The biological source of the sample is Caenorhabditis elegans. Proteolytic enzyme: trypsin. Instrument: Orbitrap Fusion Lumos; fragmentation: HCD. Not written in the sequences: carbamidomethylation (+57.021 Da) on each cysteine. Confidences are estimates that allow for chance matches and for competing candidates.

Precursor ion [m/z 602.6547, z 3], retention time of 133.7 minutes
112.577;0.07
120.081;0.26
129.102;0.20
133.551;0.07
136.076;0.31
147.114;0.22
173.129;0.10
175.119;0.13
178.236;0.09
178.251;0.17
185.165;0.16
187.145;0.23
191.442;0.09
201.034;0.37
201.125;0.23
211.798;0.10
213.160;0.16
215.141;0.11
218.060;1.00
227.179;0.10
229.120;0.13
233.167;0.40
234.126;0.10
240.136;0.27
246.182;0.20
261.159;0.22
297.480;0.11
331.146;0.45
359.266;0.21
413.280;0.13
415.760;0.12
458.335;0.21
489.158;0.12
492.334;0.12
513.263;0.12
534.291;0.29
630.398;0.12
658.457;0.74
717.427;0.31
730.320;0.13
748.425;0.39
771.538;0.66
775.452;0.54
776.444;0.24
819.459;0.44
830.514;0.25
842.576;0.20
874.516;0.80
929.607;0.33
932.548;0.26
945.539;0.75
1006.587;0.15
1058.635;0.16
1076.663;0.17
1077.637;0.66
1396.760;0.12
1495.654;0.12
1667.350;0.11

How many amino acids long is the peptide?
Peptide length = 17 residues.

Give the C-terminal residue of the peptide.
The residue is lysine (K).

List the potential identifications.
GCIVDANM(ox)SALSLVIVK [high, 99%]

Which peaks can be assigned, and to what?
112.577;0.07 none
120.081;0.26 none
129.102;0.20 y1-H2O+
133.551;0.07 none
136.076;0.31 none
147.114;0.22 y1+
173.129;0.10 none
175.119;0.13 none
178.236;0.09 none
178.251;0.17 none
185.165;0.16 none
187.145;0.23 none
191.442;0.09 none
201.034;0.37 none
201.125;0.23 none
211.798;0.10 none
213.160;0.16 none
215.141;0.11 none
218.060;1.00 b2+
227.179;0.10 none
229.120;0.13 none
233.167;0.40 none
234.126;0.10 none
240.136;0.27 none
246.182;0.20 y2+
261.159;0.22 none
297.480;0.11 none
331.146;0.45 b3+
359.266;0.21 y3+
413.280;0.13 y8-NH3++
415.760;0.12 none
458.335;0.21 y4+
489.158;0.12 none
492.334;0.12 none
513.263;0.12 none
534.291;0.29 none
630.398;0.12 none
658.457;0.74 y6+
717.427;0.31 none
730.320;0.13 b7+
748.425;0.39 none
771.538;0.66 y7+
775.452;0.54 none
776.444;0.24 none
819.459;0.44 none
830.514;0.25 none
842.576;0.20 y8+
874.516;0.80 none
929.607;0.33 y9+
932.548;0.26 none
945.539;0.75 none
1006.587;0.15 none
1058.635;0.16 y10-H2O+
1076.663;0.17 none
1077.637;0.66 none
1396.760;0.12 none
1495.654;0.12 none
1667.350;0.11 none
Looks chimeric with: FLDLSTQILR (2+), giving 175.119: y1+, 261.159: b2+, 630.398: y5+, 717.427: y6+, 830.514: y7+, 945.539: y8+